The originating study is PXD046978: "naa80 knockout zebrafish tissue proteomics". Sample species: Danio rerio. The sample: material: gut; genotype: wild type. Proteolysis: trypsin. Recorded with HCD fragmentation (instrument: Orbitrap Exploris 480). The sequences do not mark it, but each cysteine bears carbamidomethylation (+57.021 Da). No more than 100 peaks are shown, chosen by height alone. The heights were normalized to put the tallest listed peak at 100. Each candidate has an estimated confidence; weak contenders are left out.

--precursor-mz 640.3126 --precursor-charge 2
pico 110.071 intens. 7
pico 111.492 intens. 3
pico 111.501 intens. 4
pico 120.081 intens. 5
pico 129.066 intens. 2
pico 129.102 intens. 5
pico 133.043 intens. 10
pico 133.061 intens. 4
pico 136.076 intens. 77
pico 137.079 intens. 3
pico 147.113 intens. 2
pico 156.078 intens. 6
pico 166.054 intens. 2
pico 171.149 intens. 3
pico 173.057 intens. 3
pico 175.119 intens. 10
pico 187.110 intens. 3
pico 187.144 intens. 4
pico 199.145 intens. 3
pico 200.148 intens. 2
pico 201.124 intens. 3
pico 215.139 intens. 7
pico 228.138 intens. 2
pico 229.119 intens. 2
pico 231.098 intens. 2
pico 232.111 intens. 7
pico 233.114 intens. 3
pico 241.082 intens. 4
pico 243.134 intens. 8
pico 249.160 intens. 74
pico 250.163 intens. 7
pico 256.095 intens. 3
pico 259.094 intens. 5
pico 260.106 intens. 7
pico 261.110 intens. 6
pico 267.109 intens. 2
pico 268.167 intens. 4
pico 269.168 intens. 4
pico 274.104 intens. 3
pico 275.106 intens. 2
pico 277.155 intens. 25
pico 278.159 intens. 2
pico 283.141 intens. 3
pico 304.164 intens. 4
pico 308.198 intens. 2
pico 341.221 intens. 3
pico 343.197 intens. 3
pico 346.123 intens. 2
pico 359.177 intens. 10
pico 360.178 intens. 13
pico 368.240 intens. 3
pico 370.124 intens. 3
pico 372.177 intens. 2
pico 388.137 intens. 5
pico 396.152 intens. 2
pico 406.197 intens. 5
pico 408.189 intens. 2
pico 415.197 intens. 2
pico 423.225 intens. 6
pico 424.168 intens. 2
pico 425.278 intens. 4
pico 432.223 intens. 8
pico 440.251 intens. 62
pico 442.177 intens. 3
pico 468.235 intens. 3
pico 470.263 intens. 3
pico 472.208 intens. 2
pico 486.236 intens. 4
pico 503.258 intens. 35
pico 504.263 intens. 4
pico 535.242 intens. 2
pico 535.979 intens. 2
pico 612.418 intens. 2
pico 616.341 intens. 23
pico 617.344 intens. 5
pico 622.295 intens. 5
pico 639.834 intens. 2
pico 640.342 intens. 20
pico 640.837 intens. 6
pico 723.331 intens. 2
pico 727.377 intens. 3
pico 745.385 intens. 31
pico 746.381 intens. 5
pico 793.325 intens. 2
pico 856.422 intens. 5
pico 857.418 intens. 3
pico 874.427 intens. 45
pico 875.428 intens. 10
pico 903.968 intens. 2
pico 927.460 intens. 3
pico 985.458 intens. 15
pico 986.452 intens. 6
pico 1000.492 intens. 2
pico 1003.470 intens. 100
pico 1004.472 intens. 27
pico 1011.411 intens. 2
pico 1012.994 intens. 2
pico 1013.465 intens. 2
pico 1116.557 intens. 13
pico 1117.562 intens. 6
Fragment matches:
- 175.12: y1
- 304.16: y2
- 432.22: y3
- 503.26: y4
- 616.34: y5
- 745.39: y6
- 874.43: y7
- 1003.47: y8
- 1116.56: y9
- 277.16: b2
- 406.20: b3
- 535.24: b4
- 415.20: y3-NH3
- 486.24: y4-NH3
- 727.38: y6-H2O
- 856.42: y7-H2O
- 985.46: y8-H2O
- 249.16: a2
- 215.14: int. LE-CO
- 231.10: int. EE-CO
- 241.08: int. EE-H2O
- 243.13: int. LE
- 259.09: int. EE
- 370.12: int. EEQ(+0.98)-H2O
- 372.18: int. LEE
- 388.14: int. EEQ(+0.98)
- 136.08: immonium Y
- 137.08: immonium Y M+1
- 250.16: a2 M+1
- 278.16: b2 M+1
- 504.26: y4 M+1
- 617.34: y5 M+1
- 857.42: y7-H2O M+1
- 875.43: y7 M+1
- 1004.47: y8 M+1
- 1117.56: y9 M+1
Proposed peptide: YLEEQ(+0.98)IAQER (prob. 99%)